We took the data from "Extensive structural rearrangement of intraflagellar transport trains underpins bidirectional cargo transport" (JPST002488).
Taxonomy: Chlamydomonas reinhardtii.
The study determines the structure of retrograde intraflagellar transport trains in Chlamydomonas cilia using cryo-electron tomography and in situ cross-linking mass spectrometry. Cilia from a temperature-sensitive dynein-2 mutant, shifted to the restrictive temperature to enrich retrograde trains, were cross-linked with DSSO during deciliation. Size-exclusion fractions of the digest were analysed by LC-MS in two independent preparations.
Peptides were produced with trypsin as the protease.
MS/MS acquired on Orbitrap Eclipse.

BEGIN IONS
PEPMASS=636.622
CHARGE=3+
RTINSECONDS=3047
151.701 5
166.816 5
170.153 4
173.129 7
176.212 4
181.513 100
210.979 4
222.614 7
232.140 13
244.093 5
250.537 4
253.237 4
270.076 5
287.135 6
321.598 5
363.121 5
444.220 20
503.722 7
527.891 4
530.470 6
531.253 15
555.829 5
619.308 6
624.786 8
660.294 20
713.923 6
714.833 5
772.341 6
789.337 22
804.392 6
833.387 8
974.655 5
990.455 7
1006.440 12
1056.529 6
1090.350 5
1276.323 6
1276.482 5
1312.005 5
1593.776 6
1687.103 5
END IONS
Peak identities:
m/z 789.34: y(7)
m/z 660.29: y(6)
m/z 444.22: y(4)
m/z 531.25: y(5)
m/z 232.14: y(2)
m/z 1006.44: b(8)
m/z 624.79: b(10)(2+)
m/z 503.72: b(8)(2+)
m/z 222.61: y(4)(2+)
m/z 772.34: b(6)
m/z 244.09: b(2)
Likeliest peptide: NEGRWEFSLEESPDGR (confidence 99%)
Matched intensity: 35%
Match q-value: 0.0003
Protein match: Dynein axonemal assembly factor 11-like CS domain-containing protein (CHLRE_17g739850v5, A0A2K3CRM8)
Residues: 279-294
Organism: Chlamydomonas reinhardtii
Measured neutral mass: 1906.844 Da
Order not fixed by the main ion series: N1-E2, G3-E6, F7-S8, P13-D14, G15-R16